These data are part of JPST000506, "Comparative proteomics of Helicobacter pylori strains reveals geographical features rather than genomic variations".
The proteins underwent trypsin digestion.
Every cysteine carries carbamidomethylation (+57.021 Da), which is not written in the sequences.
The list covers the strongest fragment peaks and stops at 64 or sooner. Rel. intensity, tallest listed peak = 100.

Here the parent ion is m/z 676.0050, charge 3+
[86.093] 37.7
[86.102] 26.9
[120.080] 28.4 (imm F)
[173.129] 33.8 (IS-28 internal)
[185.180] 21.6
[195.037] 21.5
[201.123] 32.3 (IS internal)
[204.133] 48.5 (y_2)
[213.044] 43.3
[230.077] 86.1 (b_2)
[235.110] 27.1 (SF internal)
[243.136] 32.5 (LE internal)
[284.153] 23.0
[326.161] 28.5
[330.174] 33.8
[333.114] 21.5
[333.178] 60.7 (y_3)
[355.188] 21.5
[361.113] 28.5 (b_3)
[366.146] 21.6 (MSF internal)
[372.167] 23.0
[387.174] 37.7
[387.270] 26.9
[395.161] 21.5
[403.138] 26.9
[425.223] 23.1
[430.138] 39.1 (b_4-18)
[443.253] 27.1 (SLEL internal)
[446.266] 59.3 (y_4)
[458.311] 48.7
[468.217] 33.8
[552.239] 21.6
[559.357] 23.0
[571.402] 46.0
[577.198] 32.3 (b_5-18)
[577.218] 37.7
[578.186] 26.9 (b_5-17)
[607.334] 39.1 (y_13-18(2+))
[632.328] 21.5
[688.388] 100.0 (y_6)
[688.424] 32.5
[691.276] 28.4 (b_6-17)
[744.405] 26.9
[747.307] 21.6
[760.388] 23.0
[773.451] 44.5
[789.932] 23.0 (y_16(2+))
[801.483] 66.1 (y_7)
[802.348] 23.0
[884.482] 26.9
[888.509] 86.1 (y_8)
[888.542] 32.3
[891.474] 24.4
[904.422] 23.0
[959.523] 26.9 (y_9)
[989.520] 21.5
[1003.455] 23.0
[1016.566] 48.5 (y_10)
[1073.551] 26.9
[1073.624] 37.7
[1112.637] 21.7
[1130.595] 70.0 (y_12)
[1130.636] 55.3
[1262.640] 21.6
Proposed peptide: DNMSFISTGGGASLELLEGK
How sure: 99%
Molecular formula: C86H140N22O32S
Monoisotopic mass: 2024.9725 Da
Explained intensity: 48%
Cleavages seen: 12 of 19
Protein: Phosphoglycerate kinase (pgk, P56154)
Protein positions: 371-390
Organism: Helicobacter pylori
Observed mass: 2024.993 Da